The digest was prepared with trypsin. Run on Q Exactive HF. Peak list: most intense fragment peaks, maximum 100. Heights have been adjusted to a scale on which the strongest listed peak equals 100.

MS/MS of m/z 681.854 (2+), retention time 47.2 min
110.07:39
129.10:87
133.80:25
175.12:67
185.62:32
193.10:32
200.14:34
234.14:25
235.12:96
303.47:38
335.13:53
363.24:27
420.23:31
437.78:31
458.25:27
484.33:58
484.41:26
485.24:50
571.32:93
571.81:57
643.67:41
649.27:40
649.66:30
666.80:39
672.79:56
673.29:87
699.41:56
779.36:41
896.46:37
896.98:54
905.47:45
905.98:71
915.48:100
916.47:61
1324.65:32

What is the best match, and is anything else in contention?
GYNLSEKPEGIR (confidence 99%)

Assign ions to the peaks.
y1+ = 175.12, y5+ = 571.32, y6+ = 699.41, y8+ = 915.48, y10++ = 571.81, b3+ = 335.13, a2+ = 193.10